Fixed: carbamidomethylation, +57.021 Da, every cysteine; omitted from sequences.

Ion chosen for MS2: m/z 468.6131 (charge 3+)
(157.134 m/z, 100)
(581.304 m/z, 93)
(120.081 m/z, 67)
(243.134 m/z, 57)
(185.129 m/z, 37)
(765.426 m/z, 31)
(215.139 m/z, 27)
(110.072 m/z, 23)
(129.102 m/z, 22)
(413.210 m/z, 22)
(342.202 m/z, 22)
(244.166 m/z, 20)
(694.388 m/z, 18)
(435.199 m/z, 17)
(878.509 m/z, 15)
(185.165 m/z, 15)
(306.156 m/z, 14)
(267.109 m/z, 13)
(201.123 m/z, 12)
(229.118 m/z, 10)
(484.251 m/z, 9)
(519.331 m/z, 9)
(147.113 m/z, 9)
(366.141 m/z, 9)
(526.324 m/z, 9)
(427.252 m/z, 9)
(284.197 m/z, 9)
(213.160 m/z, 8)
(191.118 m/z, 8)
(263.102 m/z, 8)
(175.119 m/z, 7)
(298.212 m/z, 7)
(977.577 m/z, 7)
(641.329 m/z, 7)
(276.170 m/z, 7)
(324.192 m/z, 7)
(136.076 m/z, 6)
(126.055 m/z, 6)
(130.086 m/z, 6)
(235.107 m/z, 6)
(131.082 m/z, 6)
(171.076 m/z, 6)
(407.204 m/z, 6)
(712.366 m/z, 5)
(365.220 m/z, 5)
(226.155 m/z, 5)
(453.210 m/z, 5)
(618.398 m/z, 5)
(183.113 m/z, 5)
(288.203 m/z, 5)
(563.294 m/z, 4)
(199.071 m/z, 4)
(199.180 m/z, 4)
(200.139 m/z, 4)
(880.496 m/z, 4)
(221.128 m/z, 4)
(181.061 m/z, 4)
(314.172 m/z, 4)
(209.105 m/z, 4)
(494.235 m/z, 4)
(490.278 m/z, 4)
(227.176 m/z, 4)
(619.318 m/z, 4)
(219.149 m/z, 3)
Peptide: AILEVIALPAHEK
Match probability: 99%
Monoisotopic mass: 1402.8184 Da | Intensity explained: 72% | Bonds covered: 10 of 12 | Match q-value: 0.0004 | Residues the ladder does not order: A1-I2, H11-E12
Fragment assignments: 157.134 = a2; 581.304 = y5; 243.134 = int(LE); 185.129 = b2; 765.426 = y7; 215.139 = int(LE-CO); 110.072 = immonium H; 129.102 = y1-H2O; 413.210 = y3; 342.202 = int(LEV); 694.388 = y6; 435.199 = int(PAHE); 878.509 = y8; 185.165 = int(VI-CO); 306.156 = int(PAH); 267.109 = int(HE); 201.123 = int(EV-CO); 229.118 = int(EV); 484.251 = y4; 147.113 = y1; 526.324 = b5; 427.252 = b4; 284.197 = int(VIA); 213.160 = int(VI); 298.212 = b3; 977.577 = y9; 324.192 = int(LEV-H2O); 130.086 = y1-NH3; 563.294 = y5-H2O; 199.180 = int(IL-CO); 209.105 = int(AH); 227.176 = int(IL)

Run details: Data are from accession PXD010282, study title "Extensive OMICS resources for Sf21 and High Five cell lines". Species listed for the study: Spodoptera frugiperda and Trichoplusia ni. Recorded for this sample: strain: Sf21; material: cells; extract: tryptic peptides, high pH reversed-phase prefractionated; method: MaxQuant Andromeda peak list, HCD FTMS. Digestion was done with trypsin. These are deconvoluted peaks, so an ion of higher charge, the precursor included, can appear at its 1+ m/z.